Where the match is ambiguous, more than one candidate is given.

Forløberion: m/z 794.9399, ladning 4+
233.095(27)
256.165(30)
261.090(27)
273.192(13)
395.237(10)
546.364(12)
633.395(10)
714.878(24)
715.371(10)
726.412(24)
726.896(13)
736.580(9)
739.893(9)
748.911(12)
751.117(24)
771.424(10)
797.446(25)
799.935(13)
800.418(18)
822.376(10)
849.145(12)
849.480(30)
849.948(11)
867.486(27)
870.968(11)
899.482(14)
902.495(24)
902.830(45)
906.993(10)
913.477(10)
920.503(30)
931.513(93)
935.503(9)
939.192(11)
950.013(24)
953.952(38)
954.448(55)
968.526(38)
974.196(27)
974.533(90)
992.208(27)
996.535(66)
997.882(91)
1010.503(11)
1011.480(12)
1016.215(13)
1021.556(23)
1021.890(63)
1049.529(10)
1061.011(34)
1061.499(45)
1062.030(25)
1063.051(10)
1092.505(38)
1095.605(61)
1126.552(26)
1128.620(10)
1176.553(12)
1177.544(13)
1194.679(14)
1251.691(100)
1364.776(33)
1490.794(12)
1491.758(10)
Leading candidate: LAAQSC[Carbamidomethyl]ALSLVRQLYHLGVVEAYSGLTKK as its M+1 isotope, probability 0.90
Modified residues: carbamidomethylation on C6; Calculated mass: 3174.7223 Da; Taxon: Homo sapiens
Identified fragments: 546.36 is y5, 633.40 is y6, 867.49 is y8, 996.54 is y9, 1095.61 is y10, 1194.68 is y11, 1251.69 is y12, 1364.78 is y13, 849.15 is y23(3+), 902.50 is y24(3+), 931.51 is y25(3+), 974.20 is y26(3+), 997.88 is y27(3+), 1021.56 is y28(3+), 256.17 is b3, 849.48 is y8-H2O, 902.83 is y24(3+) 13C, 974.53 is y26(3+) 13C, 1021.89 is y28(3+) 13C

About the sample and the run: The sample comes from Homo sapiens. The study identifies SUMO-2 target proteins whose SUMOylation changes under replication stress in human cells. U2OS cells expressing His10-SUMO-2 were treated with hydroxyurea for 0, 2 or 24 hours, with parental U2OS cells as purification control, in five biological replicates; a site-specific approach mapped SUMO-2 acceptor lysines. The digesting enzyme was trypsin. These are HCD spectra.